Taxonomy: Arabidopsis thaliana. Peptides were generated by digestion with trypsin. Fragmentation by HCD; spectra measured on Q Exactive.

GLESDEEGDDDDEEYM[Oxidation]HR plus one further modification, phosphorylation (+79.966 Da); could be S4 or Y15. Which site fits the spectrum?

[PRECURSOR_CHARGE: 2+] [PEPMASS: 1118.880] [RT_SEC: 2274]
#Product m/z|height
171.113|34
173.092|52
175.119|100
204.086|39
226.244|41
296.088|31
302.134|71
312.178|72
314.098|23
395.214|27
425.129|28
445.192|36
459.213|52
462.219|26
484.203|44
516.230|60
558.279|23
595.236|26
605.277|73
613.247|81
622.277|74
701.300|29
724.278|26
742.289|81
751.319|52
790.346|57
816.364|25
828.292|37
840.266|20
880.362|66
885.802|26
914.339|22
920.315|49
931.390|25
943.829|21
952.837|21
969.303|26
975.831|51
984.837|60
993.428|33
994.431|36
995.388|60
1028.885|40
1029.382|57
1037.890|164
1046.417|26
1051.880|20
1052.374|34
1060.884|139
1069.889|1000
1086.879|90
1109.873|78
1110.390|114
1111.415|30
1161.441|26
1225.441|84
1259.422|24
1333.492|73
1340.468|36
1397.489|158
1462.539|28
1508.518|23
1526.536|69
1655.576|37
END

Position of the modification: S4. Written out: GLES[Phospho]DEEGDDDDEEYM[Oxidation]HR. Take y4 at 622.277, y9 at 1225.441 and y11 at 1397.489: this evidence fits S4 and not Y15.

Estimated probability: 0.99
Fragment assignments:
  1069.889 parent-98^2+
  1397.489 y11
  175.119 y1
  1086.879 parent-64^2+
  1225.441 y9
  613.247 b6-98
  742.289 b7-98
  1109.873 parent-18^2+
  622.277 y4
  1333.492 y11-64
  312.178 y2
  1526.536 y12
  880.362 y6
  984.837 y16-98^2+
  995.388 y7
  751.319 y5
  459.213 y3
  920.315 y15-98^2+
  484.203 b5-98
  828.292 y13^2+
  1655.576 y13
  1340.468 y10
  171.113 b2
  1462.539 y12-64
  395.214 y3-64
  1046.417 y8-64
  885.802 y14^2+
  969.303 y15^2+
  1161.441 y9-64
  816.364 y6-64
  931.390 y7-64
  1259.422 b12-98
  558.279 y4-64
  1508.518 y12-18
  914.339 b9-98
  840.266 b7